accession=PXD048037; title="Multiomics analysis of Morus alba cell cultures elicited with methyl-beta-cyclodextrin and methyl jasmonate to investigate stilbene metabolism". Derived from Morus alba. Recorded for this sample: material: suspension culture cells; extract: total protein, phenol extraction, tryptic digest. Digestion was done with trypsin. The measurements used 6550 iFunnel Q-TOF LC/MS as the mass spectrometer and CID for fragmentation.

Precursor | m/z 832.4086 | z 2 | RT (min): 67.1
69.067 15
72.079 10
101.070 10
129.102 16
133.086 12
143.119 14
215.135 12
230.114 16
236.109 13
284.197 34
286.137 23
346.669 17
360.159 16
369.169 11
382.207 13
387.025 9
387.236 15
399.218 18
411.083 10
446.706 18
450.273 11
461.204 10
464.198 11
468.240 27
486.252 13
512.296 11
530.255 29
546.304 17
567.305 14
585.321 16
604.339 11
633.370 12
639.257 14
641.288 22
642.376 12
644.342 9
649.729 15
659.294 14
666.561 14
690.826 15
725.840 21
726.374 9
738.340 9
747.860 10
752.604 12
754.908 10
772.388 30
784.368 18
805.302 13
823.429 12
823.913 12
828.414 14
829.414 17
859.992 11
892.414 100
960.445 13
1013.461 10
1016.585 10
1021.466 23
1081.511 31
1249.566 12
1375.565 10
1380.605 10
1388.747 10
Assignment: AVLMDLEPGTM(ox)DSIR 0.45 / AVLMDLEPGTM(ox)DSLR 0.45
Mass alone cannot separate the I and L versions.
Precursor neutral mass: 1662.803 Da
Ions assigned under the best match: 72.08 is imm V, 143.12 is a2+, 284.20 is b3+, 360.16 is internal-LMD, 446.71 is y8++, 530.26 is b5+, 738.34 is y6+, 772.39 is b7+, 828.41 is y8-CH4SO+, 892.41 is y8+, 1021.47 is y9+, 1249.57 is y11+, 1380.61 is y12+